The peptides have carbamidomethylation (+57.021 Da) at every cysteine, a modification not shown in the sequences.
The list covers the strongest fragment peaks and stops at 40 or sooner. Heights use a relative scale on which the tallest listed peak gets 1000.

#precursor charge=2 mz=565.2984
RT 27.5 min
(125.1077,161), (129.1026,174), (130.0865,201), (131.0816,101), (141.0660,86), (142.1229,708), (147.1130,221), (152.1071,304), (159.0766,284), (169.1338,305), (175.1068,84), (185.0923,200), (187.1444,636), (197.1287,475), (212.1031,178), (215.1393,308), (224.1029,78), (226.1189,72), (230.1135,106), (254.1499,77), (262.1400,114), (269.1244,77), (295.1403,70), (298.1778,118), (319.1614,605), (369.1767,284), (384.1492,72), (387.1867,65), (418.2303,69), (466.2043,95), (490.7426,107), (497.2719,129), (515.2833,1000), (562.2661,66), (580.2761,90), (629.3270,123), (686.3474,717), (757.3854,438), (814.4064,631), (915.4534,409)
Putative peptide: LTTGAGNPVGDK (prob. 0.99)
Modified residues: none; Formula: C47H80N14O18; Intensity explained: 75%; Backbone bonds with an ion: 10 of 11; From protein: Catalase (CAT, P04040); Location: 27-38; Neutral mass: 1128.582 Da
Peaks accounted for: y1-H2O = 129.1026 | y1-NH3 = 130.0865 | internal-TG-CO = 131.0816 | internal-TG-H2O = 141.0660 | y1 = 147.1130 | internal-TG = 159.0766 | a2 = 187.1444 | b2-H2O = 197.1287 | internal-NP = 212.1031 | b2 = 215.1393 | internal-TGA = 230.1135 | internal-PVG = 254.1499 | y2 = 262.1400 | internal-GNP = 269.1244 | b3-H2O = 298.1778 | y3 = 319.1614 | internal-PVGD = 369.1767 | y4 = 418.2303 | y5-H2O = 497.2719 | y5 = 515.2833 | y6 = 629.3270 | y7 = 686.3474 | y8 = 757.3854 | y9 = 814.4064 | y10 = 915.4534

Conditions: The sample was taken from Homo sapiens. Fragmentation method: HCD.